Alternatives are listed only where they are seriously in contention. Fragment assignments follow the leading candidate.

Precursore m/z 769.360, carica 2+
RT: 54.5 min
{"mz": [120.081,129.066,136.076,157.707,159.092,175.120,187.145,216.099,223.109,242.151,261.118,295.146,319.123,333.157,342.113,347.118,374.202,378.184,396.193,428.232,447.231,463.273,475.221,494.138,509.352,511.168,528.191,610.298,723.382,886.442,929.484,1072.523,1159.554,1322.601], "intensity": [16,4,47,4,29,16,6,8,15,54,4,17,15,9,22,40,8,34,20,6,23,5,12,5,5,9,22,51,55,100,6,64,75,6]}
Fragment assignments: b2 = 129.066 | Y immonium = 136.076 | W immonium = 159.092 | y1 = 175.120 | b3 = 216.099 | y4 = 447.231 | y5 = 610.298 | y6 = 723.382 | y7 = 886.442 | y8 = 1072.523 | y9 = 1159.554
Peptide candidates:
1) GASYSWYIYSANR	firm, 99%
Modified residues: none | Molecular formula: C71H96N18O21 | Calculated mass: 1536.6997 Da | Explained intensity: 58% | Bonds covered: 9 of 12 | Species: Brucella abortus | Neutral mass: 1536.705 Da | Residues whose order the peaks leave open: G1-A2, S10-N12

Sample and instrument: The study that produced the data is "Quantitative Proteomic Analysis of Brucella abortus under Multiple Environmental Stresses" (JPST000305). Taxon: Brucella abortus. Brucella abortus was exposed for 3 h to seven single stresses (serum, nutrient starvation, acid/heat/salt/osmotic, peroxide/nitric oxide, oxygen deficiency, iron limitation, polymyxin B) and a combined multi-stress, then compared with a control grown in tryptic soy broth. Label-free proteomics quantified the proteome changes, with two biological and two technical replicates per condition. Proteolysis: trypsin. The instrument was Q Exactive.